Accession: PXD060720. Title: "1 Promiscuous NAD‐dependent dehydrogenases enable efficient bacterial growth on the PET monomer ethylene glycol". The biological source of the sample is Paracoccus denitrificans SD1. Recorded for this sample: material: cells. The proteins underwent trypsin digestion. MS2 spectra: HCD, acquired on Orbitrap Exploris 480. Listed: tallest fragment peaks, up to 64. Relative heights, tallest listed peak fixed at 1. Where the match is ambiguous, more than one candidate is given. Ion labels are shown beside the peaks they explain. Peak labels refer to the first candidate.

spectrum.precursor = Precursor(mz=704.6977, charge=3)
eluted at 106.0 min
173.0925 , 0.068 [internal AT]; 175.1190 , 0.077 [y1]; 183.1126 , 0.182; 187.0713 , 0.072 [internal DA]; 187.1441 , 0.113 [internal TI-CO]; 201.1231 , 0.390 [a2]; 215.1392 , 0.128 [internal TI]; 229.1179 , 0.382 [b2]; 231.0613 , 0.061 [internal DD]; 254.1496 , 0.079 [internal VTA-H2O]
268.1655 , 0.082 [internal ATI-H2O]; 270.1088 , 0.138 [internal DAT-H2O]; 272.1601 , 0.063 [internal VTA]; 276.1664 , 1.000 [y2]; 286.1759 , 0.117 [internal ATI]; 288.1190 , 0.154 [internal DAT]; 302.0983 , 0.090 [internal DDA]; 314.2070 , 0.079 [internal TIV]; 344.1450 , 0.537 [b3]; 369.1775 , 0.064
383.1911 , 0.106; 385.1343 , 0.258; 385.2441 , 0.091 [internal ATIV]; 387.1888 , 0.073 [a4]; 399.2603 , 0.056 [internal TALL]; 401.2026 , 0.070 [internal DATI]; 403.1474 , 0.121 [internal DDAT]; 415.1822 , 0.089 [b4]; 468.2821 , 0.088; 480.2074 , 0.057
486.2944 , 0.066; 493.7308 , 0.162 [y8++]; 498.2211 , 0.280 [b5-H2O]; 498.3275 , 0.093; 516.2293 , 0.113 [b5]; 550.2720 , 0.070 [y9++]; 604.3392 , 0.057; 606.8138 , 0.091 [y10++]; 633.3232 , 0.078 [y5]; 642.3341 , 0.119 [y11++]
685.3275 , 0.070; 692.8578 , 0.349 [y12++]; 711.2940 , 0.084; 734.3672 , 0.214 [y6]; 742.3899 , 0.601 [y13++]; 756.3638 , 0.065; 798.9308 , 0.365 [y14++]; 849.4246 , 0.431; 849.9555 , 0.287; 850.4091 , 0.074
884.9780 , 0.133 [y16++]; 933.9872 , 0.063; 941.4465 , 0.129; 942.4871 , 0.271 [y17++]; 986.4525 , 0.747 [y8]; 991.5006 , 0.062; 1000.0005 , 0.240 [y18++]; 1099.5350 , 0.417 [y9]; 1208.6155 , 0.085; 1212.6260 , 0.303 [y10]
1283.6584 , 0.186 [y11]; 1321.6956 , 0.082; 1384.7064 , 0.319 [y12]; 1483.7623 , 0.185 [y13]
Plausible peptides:
- LDDATIVTALLHDTIEDTR, 70%
- LDDATLVTALLHDTIEDTR, 30%
Measured neutral mass: 2111.071 Da